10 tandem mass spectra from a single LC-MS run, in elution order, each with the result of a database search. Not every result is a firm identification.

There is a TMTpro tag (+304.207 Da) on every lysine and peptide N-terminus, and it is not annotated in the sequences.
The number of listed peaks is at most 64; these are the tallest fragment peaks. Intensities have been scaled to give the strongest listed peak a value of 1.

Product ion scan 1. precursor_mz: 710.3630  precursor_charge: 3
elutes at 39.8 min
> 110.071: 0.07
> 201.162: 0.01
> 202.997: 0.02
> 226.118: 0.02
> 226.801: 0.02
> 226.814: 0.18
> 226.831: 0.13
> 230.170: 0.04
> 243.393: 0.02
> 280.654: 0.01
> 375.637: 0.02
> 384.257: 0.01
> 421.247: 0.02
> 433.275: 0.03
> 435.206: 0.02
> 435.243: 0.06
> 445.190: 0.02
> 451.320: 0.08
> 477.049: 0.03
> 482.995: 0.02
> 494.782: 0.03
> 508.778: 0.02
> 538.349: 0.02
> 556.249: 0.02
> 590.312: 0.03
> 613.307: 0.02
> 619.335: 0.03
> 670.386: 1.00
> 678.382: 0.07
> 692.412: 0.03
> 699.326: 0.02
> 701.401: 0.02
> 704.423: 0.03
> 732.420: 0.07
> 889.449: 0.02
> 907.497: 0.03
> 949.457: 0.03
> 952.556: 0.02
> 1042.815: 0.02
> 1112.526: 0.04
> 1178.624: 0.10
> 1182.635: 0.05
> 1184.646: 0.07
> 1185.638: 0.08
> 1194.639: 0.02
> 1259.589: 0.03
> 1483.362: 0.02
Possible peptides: {"EQGLHFYAAGHHATER isolated at M+1": 0.75}
Ions assigned:
> 110.071: 0.07 H immonium
> 201.162: 0.01 none
> 202.997: 0.02 none
> 226.118: 0.02 none
> 226.801: 0.02 none
> 226.814: 0.18 none
> 226.831: 0.13 none
> 230.170: 0.04 none
> 243.393: 0.02 none
> 280.654: 0.01 none
> 375.637: 0.02 none
> 384.257: 0.01 none
> 421.247: 0.02 none
> 433.275: 0.03 none
> 435.206: 0.02 none
> 435.243: 0.06 b5(2+)
> 445.190: 0.02 none
> 451.320: 0.08 none
> 477.049: 0.03 none
> 482.995: 0.02 none
> 494.782: 0.03 none
> 508.778: 0.02 b6(2+)
> 538.349: 0.02 none
> 556.249: 0.02 none
> 590.312: 0.03 b7(2+)
> 613.307: 0.02 y5
> 619.335: 0.03 b3
> 670.386: 1.00 none
> 678.382: 0.07 none
> 692.412: 0.03 none
> 699.326: 0.02 none
> 701.401: 0.02 none
> 704.423: 0.03 a4
> 732.420: 0.07 b4
> 889.449: 0.02 none
> 907.497: 0.03 none
> 949.457: 0.03 y9
> 952.556: 0.02 none
> 1042.815: 0.02 none
> 1112.526: 0.04 y10
> 1178.624: 0.10 none
> 1182.635: 0.05 none
> 1184.646: 0.07 none
> 1185.638: 0.08 none
> 1194.639: 0.02 none
> 1259.589: 0.03 y11
> 1483.362: 0.02 none

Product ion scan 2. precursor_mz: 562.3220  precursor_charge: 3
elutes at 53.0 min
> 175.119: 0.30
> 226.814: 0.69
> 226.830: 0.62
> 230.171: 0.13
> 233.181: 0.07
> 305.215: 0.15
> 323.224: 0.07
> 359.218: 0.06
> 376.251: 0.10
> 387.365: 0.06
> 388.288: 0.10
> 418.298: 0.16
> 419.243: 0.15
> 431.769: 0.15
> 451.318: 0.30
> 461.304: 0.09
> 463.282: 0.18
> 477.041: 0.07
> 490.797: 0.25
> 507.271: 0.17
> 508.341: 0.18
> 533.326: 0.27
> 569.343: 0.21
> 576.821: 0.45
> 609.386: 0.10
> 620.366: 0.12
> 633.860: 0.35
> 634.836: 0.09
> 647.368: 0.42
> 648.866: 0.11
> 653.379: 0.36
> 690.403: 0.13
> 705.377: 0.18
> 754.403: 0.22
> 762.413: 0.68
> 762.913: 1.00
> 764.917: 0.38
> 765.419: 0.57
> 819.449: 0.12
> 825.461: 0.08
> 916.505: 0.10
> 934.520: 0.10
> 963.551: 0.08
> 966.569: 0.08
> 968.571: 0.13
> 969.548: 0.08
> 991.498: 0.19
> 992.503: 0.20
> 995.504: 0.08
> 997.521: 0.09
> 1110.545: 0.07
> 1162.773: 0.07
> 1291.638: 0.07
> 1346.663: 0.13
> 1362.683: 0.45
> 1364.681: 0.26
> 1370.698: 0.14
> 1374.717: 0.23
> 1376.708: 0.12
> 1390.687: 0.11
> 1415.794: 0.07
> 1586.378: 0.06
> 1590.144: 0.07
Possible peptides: {"IN(deam)GDKEIMR": 0.99}
Ions assigned:
> 175.119: 0.30 y1
> 226.814: 0.69 none
> 226.830: 0.62 none
> 230.171: 0.13 none
> 233.181: 0.07 none
> 305.215: 0.15 tag ion
> 323.224: 0.07 none
> 359.218: 0.06 none
> 376.251: 0.10 none
> 387.365: 0.06 none
> 388.288: 0.10 none
> 418.298: 0.16 b1
> 419.243: 0.15 y3
> 431.769: 0.15 none
> 451.318: 0.30 none
> 461.304: 0.09 none
> 463.282: 0.18 none
> 477.041: 0.07 none
> 490.797: 0.25 y5(2+)
> 507.271: 0.17 none
> 508.341: 0.18 none
> 533.326: 0.27 b2
> 569.343: 0.21 b5(2+)
> 576.821: 0.45 y7(2+)
> 609.386: 0.10 none
> 620.366: 0.12 none
> 633.860: 0.35 b6(2+)
> 634.836: 0.09 none
> 647.368: 0.42 none
> 648.866: 0.11 none
> 653.379: 0.36 none
> 690.403: 0.13 b7(2+)
> 705.377: 0.18 b4
> 754.403: 0.22 none
> 762.413: 0.68 none
> 762.913: 1.00 none
> 764.917: 0.38 none
> 765.419: 0.57 none
> 819.449: 0.12 none
> 825.461: 0.08 none
> 916.505: 0.10 none
> 934.520: 0.10 none
> 963.551: 0.08 none
> 966.569: 0.08 none
> 968.571: 0.13 none
> 969.548: 0.08 none
> 991.498: 0.19 none
> 992.503: 0.20 none
> 995.504: 0.08 none
> 997.521: 0.09 none
> 1110.545: 0.07 none
> 1162.773: 0.07 none
> 1291.638: 0.07 none
> 1346.663: 0.13 none
> 1362.683: 0.45 none
> 1364.681: 0.26 none
> 1370.698: 0.14 none
> 1374.717: 0.23 none
> 1376.708: 0.12 none
> 1390.687: 0.11 none
> 1415.794: 0.07 none
> 1586.378: 0.06 none
> 1590.144: 0.07 none

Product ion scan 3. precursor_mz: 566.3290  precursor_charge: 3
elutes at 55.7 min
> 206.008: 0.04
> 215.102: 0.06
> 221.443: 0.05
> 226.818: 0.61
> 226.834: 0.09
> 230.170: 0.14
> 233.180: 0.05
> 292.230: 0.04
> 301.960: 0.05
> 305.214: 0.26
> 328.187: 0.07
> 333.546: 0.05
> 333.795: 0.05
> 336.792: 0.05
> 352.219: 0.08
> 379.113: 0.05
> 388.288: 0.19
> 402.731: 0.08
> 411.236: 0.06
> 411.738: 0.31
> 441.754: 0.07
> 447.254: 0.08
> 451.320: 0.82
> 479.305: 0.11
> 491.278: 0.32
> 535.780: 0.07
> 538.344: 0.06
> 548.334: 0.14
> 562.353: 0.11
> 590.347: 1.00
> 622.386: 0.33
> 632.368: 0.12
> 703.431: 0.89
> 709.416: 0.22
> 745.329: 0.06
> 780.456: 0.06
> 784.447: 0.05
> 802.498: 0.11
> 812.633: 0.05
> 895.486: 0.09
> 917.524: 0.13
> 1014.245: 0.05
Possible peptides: {"GEVLVDASGNK": 0.99}
Ions assigned:
> 206.008: 0.04 none
> 215.102: 0.06 int. VD
> 221.443: 0.05 none
> 226.818: 0.61 none
> 226.834: 0.09 none
> 230.170: 0.14 none
> 233.180: 0.05 none
> 292.230: 0.04 none
> 301.960: 0.05 none
> 305.214: 0.26 tag ion
> 328.187: 0.07 int. LVD
> 333.546: 0.05 none
> 333.795: 0.05 none
> 336.792: 0.05 none
> 352.219: 0.08 none
> 379.113: 0.05 none
> 388.288: 0.19 none
> 402.731: 0.08 none
> 411.236: 0.06 none
> 411.738: 0.31 none
> 441.754: 0.07 none
> 447.254: 0.08 none
> 451.320: 0.82 y1
> 479.305: 0.11 none
> 491.278: 0.32 b2
> 535.780: 0.07 none
> 538.344: 0.06 none
> 548.334: 0.14 y2-17
> 562.353: 0.11 a3
> 590.347: 1.00 b3
> 622.386: 0.33 y3
> 632.368: 0.12 none
> 703.431: 0.89 b4
> 709.416: 0.22 y4
> 745.329: 0.06 none
> 780.456: 0.06 y5
> 784.447: 0.05 none
> 802.498: 0.11 b5
> 812.633: 0.05 none
> 895.486: 0.09 y6
> 917.524: 0.13 b6
> 1014.245: 0.05 none

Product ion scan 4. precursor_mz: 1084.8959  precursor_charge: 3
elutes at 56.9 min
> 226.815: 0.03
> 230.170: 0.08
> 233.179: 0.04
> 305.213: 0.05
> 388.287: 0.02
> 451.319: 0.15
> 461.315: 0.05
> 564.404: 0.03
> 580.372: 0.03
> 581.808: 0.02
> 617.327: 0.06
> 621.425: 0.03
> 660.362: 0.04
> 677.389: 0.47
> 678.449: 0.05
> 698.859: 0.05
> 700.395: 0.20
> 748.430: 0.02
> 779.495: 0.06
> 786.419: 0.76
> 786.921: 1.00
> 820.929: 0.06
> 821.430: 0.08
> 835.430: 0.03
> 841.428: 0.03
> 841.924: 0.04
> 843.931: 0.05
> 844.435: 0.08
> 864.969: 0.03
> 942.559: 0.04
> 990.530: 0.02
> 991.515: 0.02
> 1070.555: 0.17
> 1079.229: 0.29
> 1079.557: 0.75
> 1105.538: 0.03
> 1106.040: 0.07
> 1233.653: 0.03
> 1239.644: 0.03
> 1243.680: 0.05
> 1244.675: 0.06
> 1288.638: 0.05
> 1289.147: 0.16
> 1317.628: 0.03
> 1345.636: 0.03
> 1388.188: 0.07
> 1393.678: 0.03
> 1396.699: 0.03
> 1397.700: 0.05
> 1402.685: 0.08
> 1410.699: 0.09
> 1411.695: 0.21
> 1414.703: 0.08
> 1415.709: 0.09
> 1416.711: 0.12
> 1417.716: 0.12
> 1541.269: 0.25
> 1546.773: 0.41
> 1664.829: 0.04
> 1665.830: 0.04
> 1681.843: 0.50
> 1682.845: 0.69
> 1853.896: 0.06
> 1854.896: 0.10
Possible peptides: {"RTDAQNTAAYIGN(deam)GDRAETYTGGLK": 0.99}
Ions assigned:
> 226.815: 0.03 none
> 230.170: 0.08 none
> 233.179: 0.04 none
> 305.213: 0.05 tag ion
> 388.287: 0.02 none
> 451.319: 0.15 y1
> 461.315: 0.05 b1
> 564.404: 0.03 y2
> 580.372: 0.03 none
> 581.808: 0.02 b8(2+)
> 617.327: 0.06 b9(2+)
> 621.425: 0.03 y3
> 660.362: 0.04 b3-17
> 677.389: 0.47 b3
> 678.449: 0.05 y4
> 698.859: 0.05 b10(2+)
> 700.395: 0.20 y10(2+)
> 748.430: 0.02 b4
> 779.495: 0.06 y5
> 786.419: 0.76 y12(2+)
> 786.921: 1.00 y12(2+) isotope
> 820.929: 0.06 none
> 821.430: 0.08 none
> 835.430: 0.03 y13-17(2+)
> 841.428: 0.03 b13(2+)
> 841.924: 0.04 b13(2+) isotope
> 843.931: 0.05 y13(2+)
> 844.435: 0.08 y13(2+) isotope
> 864.969: 0.03 none
> 942.559: 0.04 y6
> 990.530: 0.02 b6
> 991.515: 0.02 none
> 1070.555: 0.17 none
> 1079.229: 0.29 precursor-17(3+)
> 1079.557: 0.75 precursor-17(3+) isotope
> 1105.538: 0.03 b18(2+)
> 1106.040: 0.07 b18(2+) isotope
> 1233.653: 0.03 b9
> 1239.644: 0.03 none
> 1243.680: 0.05 y9
> 1244.675: 0.06 y9 isotope
> 1288.638: 0.05 y22(2+)
> 1289.147: 0.16 y22(2+) isotope
> 1317.628: 0.03 none
> 1345.636: 0.03 none
> 1388.188: 0.07 y24-17(2+)
> 1393.678: 0.03 none
> 1396.699: 0.03 b10
> 1397.700: 0.05 b10 isotope
> 1402.685: 0.08 none
> 1410.699: 0.09 none
> 1411.695: 0.21 none
> 1414.703: 0.08 none
> 1415.709: 0.09 none
> 1416.711: 0.12 none
> 1417.716: 0.12 none
> 1541.269: 0.25 none
> 1546.773: 0.41 none
> 1664.829: 0.04 b13-17
> 1665.830: 0.04 b13-17 isotope
> 1681.843: 0.50 b13
> 1682.845: 0.69 b13 isotope
> 1853.896: 0.06 b15
> 1854.896: 0.10 b15 isotope

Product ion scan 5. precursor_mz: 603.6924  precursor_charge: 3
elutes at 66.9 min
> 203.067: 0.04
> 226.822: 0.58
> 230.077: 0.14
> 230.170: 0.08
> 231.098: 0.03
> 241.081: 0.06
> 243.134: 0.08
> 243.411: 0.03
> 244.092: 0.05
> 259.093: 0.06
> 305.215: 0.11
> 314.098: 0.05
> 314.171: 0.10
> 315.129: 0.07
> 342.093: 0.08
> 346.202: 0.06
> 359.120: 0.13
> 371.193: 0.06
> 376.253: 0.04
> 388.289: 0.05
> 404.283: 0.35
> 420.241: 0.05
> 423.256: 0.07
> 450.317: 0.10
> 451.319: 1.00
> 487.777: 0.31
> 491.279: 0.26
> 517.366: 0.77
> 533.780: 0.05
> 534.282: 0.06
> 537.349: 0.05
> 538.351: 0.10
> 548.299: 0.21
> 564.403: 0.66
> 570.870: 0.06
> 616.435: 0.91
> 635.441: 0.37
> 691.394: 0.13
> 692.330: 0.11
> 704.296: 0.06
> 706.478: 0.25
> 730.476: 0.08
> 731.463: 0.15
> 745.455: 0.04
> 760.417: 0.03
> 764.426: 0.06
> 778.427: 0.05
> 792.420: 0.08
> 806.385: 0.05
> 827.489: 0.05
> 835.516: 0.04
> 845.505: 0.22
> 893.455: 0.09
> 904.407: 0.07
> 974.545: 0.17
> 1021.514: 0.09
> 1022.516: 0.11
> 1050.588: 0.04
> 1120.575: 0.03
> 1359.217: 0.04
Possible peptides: {"VLVN(deam)NEEAALK": 0.70, "VLVNN(deam)EEAALK": 0.25}
Ions assigned for the first candidate:
> 203.067: 0.04 none
> 226.822: 0.58 none
> 230.077: 0.14 int. N(deam)N
> 230.170: 0.08 none
> 231.098: 0.03 int. EE-28
> 241.081: 0.06 int. EE-18
> 243.134: 0.08 none
> 243.411: 0.03 none
> 244.092: 0.05 int. NE
> 259.093: 0.06 int. EE
> 305.215: 0.11 tag ion
> 314.098: 0.05 none
> 314.171: 0.10 none
> 315.129: 0.07 none
> 342.093: 0.08 none
> 346.202: 0.06 none
> 359.120: 0.13 int. N(deam)NE
> 371.193: 0.06 none
> 376.253: 0.04 none
> 388.289: 0.05 none
> 404.283: 0.35 b1
> 420.241: 0.05 none
> 423.256: 0.07 none
> 450.317: 0.10 none
> 451.319: 1.00 y1
> 487.777: 0.31 none
> 491.279: 0.26 none
> 517.366: 0.77 b2
> 533.780: 0.05 none
> 534.282: 0.06 none
> 537.349: 0.05 none
> 538.351: 0.10 none
> 548.299: 0.21 none
> 564.403: 0.66 y2
> 570.870: 0.06 none
> 616.435: 0.91 b3
> 635.441: 0.37 y3
> 691.394: 0.13 none
> 692.330: 0.11 none
> 704.296: 0.06 none
> 706.478: 0.25 y4
> 730.476: 0.08 none
> 731.463: 0.15 b4
> 745.455: 0.04 none
> 760.417: 0.03 none
> 764.426: 0.06 none
> 778.427: 0.05 none
> 792.420: 0.08 none
> 806.385: 0.05 none
> 827.489: 0.05 b5-18
> 835.516: 0.04 y5
> 845.505: 0.22 b5
> 893.455: 0.09 none
> 904.407: 0.07 none
> 974.545: 0.17 b6
> 1021.514: 0.09 none
> 1022.516: 0.11 none
> 1050.588: 0.04 none
> 1120.575: 0.03 none
> 1359.217: 0.04 none

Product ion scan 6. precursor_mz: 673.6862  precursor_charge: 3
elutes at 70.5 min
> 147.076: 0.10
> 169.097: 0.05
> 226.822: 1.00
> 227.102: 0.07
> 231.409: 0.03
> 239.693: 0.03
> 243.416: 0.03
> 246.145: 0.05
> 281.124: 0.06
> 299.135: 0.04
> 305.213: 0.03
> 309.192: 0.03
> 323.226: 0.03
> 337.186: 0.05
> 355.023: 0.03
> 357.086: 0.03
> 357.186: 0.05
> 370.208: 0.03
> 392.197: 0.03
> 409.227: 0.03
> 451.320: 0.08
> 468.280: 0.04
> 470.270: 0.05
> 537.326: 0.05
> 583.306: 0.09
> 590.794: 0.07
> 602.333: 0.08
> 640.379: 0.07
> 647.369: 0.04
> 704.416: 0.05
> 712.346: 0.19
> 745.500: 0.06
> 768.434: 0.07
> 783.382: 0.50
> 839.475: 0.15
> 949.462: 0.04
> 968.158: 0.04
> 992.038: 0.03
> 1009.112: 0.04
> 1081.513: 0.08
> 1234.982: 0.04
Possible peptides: {"YDEAPSNVAQAVIE(-h2o)AR": 0.85}
Ions assigned:
> 147.076: 0.10 none
> 169.097: 0.05 none
> 226.822: 1.00 none
> 227.102: 0.07 none
> 231.409: 0.03 none
> 239.693: 0.03 none
> 243.416: 0.03 none
> 246.145: 0.05 none
> 281.124: 0.06 int. PSN-18
> 299.135: 0.04 int. PSN
> 305.213: 0.03 tag ion
> 309.192: 0.03 none
> 323.226: 0.03 none
> 337.186: 0.05 none
> 355.023: 0.03 none
> 357.086: 0.03 none
> 357.186: 0.05 y3
> 370.208: 0.03 int. VAQA
> 392.197: 0.03 none
> 409.227: 0.03 none
> 451.320: 0.08 none
> 468.280: 0.04 b1
> 470.270: 0.05 y4
> 537.326: 0.05 none
> 583.306: 0.09 b2
> 590.794: 0.07 none
> 602.333: 0.08 none
> 640.379: 0.07 y6
> 647.369: 0.04 none
> 704.416: 0.05 none
> 712.346: 0.19 b3
> 745.500: 0.06 none
> 768.434: 0.07 y7
> 783.382: 0.50 b4
> 839.475: 0.15 y8
> 949.462: 0.04 b6-18
> 968.158: 0.04 none
> 992.038: 0.03 none
> 1009.112: 0.04 none
> 1081.513: 0.08 b7
> 1234.982: 0.04 none

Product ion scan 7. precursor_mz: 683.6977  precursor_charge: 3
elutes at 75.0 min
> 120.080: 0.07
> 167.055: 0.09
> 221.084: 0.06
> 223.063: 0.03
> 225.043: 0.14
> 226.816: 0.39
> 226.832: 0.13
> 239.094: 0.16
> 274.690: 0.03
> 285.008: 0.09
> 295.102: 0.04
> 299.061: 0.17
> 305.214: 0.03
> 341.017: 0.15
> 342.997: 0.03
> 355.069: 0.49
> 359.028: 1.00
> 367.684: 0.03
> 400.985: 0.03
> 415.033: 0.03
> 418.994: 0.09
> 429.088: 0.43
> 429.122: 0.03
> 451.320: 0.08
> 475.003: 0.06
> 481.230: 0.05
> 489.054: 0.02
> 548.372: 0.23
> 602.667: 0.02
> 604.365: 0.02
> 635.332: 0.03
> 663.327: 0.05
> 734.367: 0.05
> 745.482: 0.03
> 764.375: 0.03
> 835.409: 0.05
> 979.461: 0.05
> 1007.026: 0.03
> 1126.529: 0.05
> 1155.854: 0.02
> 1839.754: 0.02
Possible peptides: {"N(deam)GGEATSGFFEVPK": 0.85}
Ions assigned:
> 120.080: 0.07 F immonium
> 167.055: 0.09 none
> 221.084: 0.06 none
> 223.063: 0.03 none
> 225.043: 0.14 none
> 226.816: 0.39 none
> 226.832: 0.13 none
> 239.094: 0.16 none
> 274.690: 0.03 y2(2+)
> 285.008: 0.09 none
> 295.102: 0.04 none
> 299.061: 0.17 none
> 305.214: 0.03 tag ion
> 341.017: 0.15 none
> 342.997: 0.03 none
> 355.069: 0.49 none
> 359.028: 1.00 none
> 367.684: 0.03 none
> 400.985: 0.03 none
> 415.033: 0.03 none
> 418.994: 0.09 none
> 429.088: 0.43 none
> 429.122: 0.03 none
> 451.320: 0.08 y1
> 475.003: 0.06 none
> 481.230: 0.05 none
> 489.054: 0.02 none
> 548.372: 0.23 y2
> 602.667: 0.02 none
> 604.365: 0.02 none
> 635.332: 0.03 a4
> 663.327: 0.05 b4
> 734.367: 0.05 b5
> 745.482: 0.03 none
> 764.375: 0.03 none
> 835.409: 0.05 b6
> 979.461: 0.05 b8
> 1007.026: 0.03 none
> 1126.529: 0.05 b9
> 1155.854: 0.02 none
> 1839.754: 0.02 none

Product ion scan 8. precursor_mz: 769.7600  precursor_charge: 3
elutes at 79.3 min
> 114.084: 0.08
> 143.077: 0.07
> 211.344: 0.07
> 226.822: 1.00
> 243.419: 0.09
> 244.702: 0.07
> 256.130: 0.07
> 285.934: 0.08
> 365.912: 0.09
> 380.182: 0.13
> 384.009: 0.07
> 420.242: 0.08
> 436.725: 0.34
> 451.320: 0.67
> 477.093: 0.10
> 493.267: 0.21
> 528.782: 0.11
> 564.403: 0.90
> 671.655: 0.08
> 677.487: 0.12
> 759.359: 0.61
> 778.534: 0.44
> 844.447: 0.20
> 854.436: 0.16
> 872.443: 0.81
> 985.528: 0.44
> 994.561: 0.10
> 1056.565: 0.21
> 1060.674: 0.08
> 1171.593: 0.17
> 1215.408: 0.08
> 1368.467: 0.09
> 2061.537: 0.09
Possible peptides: {"DANGN(-nh3)LLADGDSVTIIK": 0.40, "DAN(-nh3)GNLLADGDSVTIIK": 0.35}
Ions assigned for the first candidate:
> 114.084: 0.08 none
> 143.077: 0.07 none
> 211.344: 0.07 none
> 226.822: 1.00 none
> 243.419: 0.09 none
> 244.702: 0.07 none
> 256.130: 0.07 none
> 285.934: 0.08 none
> 365.912: 0.09 none
> 380.182: 0.13 none
> 384.009: 0.07 none
> 420.242: 0.08 b1
> 436.725: 0.34 none
> 451.320: 0.67 y1
> 477.093: 0.10 none
> 493.267: 0.21 none
> 528.782: 0.11 none
> 564.403: 0.90 y2
> 671.655: 0.08 none
> 677.487: 0.12 y3
> 759.359: 0.61 b5
> 778.534: 0.44 y4
> 844.447: 0.20 a6
> 854.436: 0.16 b6-18
> 872.443: 0.81 b6
> 985.528: 0.44 b7
> 994.561: 0.10 none
> 1056.565: 0.21 b8
> 1060.674: 0.08 none
> 1171.593: 0.17 b9
> 1215.408: 0.08 none
> 1368.467: 0.09 none
> 2061.537: 0.09 none

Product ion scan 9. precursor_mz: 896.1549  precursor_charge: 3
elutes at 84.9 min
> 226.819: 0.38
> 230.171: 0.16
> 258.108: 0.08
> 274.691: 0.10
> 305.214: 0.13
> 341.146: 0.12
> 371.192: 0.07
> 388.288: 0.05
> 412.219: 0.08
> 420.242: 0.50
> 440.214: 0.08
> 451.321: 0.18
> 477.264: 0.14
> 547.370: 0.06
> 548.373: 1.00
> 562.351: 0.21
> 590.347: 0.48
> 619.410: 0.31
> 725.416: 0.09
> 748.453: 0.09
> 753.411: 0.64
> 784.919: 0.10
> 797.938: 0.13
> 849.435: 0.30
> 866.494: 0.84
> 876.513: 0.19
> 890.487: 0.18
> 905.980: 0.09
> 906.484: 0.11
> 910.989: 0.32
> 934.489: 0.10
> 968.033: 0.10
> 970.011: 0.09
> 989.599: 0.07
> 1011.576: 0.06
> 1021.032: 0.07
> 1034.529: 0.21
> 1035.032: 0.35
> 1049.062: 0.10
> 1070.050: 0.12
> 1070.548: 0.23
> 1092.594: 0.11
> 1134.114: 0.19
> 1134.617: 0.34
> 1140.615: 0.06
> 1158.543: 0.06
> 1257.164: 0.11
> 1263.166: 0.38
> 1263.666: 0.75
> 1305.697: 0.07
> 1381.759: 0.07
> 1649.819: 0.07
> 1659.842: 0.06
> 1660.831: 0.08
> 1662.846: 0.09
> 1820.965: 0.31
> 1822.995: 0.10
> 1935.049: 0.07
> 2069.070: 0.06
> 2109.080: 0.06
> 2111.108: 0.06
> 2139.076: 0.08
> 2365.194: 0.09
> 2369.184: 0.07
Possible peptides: {"DGIYLPEGGVIQEIGAEAPK, carrying a sodium ion in place of a proton (+21.982 Da) at an undetermined site": 0.90}
Ions assigned:
> 226.819: 0.38 none
> 230.171: 0.16 none
> 258.108: 0.08 int. GAE
> 274.691: 0.10 y2(2+)
> 305.214: 0.13 tag ion
> 341.146: 0.12 int. PEGG
> 371.192: 0.07 int. IGAE
> 388.288: 0.05 none
> 412.219: 0.08 none
> 420.242: 0.50 b1
> 440.214: 0.08 int. PEGGV
> 451.321: 0.18 y1
> 477.264: 0.14 b2
> 547.370: 0.06 none
> 548.373: 1.00 y2
> 562.351: 0.21 a3
> 590.347: 0.48 b3
> 619.410: 0.31 y3
> 725.416: 0.09 a4
> 748.453: 0.09 y4
> 753.411: 0.64 b4
> 784.919: 0.10 none
> 797.938: 0.13 y13(2+)
> 849.435: 0.30 none
> 866.494: 0.84 b5
> 876.513: 0.19 y6
> 890.487: 0.18 precursor-17(3+)
> 905.980: 0.09 none
> 906.484: 0.11 none
> 910.989: 0.32 y15(2+)
> 934.489: 0.10 none
> 968.033: 0.10 none
> 970.011: 0.09 none
> 989.599: 0.07 y7
> 1011.576: 0.06 none
> 1021.032: 0.07 none
> 1034.529: 0.21 none
> 1035.032: 0.35 none
> 1049.062: 0.10 y17(2+)
> 1070.050: 0.12 none
> 1070.548: 0.23 none
> 1092.594: 0.11 b7
> 1134.114: 0.19 y19(2+)
> 1134.617: 0.34 y19(2+) isotope
> 1140.615: 0.06 y8
> 1158.543: 0.06 none
> 1257.164: 0.11 none
> 1263.166: 0.38 none
> 1263.666: 0.75 none
> 1305.697: 0.07 b10
> 1381.759: 0.07 y10
> 1649.819: 0.07 none
> 1659.842: 0.06 none
> 1660.831: 0.08 none
> 1662.846: 0.09 none
> 1820.965: 0.31 y15
> 1822.995: 0.10 none
> 1935.049: 0.07 none
> 2069.070: 0.06 none
> 2109.080: 0.06 none
> 2111.108: 0.06 a18
> 2139.076: 0.08 b18
> 2365.194: 0.09 none
> 2369.184: 0.07 none

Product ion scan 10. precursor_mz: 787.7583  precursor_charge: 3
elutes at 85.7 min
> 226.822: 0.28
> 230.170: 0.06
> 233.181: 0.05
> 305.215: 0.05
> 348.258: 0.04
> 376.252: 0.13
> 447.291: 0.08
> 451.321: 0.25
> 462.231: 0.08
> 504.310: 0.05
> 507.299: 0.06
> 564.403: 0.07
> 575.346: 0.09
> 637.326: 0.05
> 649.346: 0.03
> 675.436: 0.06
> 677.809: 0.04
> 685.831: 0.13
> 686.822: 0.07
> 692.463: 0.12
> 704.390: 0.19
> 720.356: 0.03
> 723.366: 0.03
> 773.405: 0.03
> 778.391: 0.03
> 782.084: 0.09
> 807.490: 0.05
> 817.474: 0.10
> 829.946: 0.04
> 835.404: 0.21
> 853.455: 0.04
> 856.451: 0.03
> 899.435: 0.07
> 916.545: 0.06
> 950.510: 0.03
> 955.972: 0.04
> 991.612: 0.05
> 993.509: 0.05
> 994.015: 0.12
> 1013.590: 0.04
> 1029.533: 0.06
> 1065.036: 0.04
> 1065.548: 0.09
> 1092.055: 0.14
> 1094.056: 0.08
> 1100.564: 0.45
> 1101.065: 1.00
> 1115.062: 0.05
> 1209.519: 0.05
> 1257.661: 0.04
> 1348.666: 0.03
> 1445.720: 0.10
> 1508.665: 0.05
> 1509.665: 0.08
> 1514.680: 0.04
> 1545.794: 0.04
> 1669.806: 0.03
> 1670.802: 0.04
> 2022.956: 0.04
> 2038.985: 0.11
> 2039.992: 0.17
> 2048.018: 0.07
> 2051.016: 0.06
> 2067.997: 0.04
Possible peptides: unknown

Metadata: Digestion: trypsin. Analysis was carried out on Orbitrap Fusion Lumos.